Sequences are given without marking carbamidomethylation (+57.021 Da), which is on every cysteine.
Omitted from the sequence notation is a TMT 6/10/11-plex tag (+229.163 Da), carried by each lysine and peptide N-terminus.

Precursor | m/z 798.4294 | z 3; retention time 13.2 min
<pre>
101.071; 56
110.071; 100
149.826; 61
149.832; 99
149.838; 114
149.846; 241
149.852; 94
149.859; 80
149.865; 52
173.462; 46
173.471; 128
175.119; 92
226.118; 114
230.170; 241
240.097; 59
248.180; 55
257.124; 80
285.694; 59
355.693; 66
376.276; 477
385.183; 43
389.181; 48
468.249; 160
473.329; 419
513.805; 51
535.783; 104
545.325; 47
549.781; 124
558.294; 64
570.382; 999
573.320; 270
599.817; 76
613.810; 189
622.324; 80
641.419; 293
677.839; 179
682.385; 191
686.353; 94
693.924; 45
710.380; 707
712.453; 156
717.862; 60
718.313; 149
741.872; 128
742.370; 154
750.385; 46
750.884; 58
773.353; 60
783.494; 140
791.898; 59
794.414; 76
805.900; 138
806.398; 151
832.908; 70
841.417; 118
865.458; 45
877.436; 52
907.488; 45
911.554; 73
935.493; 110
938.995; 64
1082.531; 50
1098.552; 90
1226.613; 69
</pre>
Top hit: QSQHPQYQQQQAAAPPK (very strong)
Formula: C99[13C]8H167N29[15N]2O31 | Precursor mass error: +0.4 ppm | Bonds covered: 13 of 16 | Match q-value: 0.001 | Protein: Pseudouridylate synthase-like protein (CTHT_0004770, G0RXY9) | Residues: 45-61 | Species: Chaetomium thermophilum | Measured neutral mass: 2392.266 Da | Order not fixed by the main ion series: Q1-Q3, P5-Q6
What each peak is:
101.071,immonium Q
110.071,immonium H
226.118,PQ internal
230.170,whole tag
257.124,QQ internal
285.694,y3 2+
355.693,b4 2+
376.276,y1
385.183,QQQ internal
389.181,PQY internal
468.249,b6 2+
473.329,y2
545.325,a3
549.781,b7 2+
570.382,y3
573.320,b3
613.810,b8 2+
641.419,y4
677.839,b9 2+
682.385,a4
710.380,b4
712.453,y5
741.872,b10 2+
742.370,b10 2+ isotope
773.353,PQYQQQ internal
783.494,y6
805.900,b11 2+
806.398,b11 2+ isotope
832.908,b12-NH3 2+
841.417,b12 2+
911.554,y7
935.493,b6
1098.552,b7
1226.613,b8

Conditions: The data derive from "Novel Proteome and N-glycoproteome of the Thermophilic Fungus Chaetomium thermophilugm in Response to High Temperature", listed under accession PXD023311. The sample was obtained from Thermochaetoides thermophila. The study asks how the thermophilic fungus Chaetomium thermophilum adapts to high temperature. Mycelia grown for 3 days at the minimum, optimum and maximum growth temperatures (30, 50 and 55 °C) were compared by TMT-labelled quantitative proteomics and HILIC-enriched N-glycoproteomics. Sample conditions: strain: CGMCC 3.17990; material: mycelium; medium: CCM medium; time: 3 days growth; temperature: 30, 50 and 55 °C mixed in one TMT set; fraction: 4. Digestion: trypsin. Fragmentation by HCD; spectra measured on Q Exactive Plus.